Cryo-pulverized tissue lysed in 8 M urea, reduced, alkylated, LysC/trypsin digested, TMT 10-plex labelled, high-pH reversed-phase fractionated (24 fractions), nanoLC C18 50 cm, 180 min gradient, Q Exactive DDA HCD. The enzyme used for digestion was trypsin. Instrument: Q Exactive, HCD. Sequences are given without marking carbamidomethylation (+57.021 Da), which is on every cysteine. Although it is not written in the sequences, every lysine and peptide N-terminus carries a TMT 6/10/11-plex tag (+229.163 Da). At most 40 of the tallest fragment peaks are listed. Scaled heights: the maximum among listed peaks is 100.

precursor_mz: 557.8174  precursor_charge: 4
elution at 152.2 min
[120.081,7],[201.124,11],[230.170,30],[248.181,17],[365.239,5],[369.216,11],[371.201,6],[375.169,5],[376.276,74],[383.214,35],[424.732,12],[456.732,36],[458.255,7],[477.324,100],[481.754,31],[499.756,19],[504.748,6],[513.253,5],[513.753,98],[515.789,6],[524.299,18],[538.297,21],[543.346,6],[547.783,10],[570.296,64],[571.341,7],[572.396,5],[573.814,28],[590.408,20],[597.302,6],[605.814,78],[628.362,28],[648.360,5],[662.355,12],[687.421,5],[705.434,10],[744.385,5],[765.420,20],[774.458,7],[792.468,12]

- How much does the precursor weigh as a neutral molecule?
  From (m/z − 1.00728) × 4 we get 2227.240 Da.

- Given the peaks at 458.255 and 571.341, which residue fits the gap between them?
  gap=113.086; residue=leucine or isoleucine (L/I); residue mass=113.084

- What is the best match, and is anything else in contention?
  NGGLGHM(ox)NIALLSDLTK
Confidence: 99%
Runners-up: n/a

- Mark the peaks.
  477.324	y2
513.753	b8(2+)
605.814	b10(2+)
376.276	y1
570.296	b9(2+)
456.732	b7(2+)
383.214	b6(2+)
230.170	whole tag
628.362	b5
590.408	y3
765.420	b6
792.468	y5
662.355	b11(2+)
201.124	internal LS
705.434	y4
571.341	b4
774.458	y5-18
458.255	b3
504.748	b8-18(2+)
597.302	b10-17(2+)
543.346	a4
687.421	y4-18
375.169	internal M(ox)NI
572.396	y3-18

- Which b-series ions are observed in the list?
  b3, b4, b5, b6, b7, b8, b9, b10 and b11.

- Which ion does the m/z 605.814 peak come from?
  You are looking at b10(2+) at m/z 605.814, which corresponds to the first 10 residues (NGGLGHMNIA), charge 2+.

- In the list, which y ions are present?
  y1, y2, y3, y4 and y5.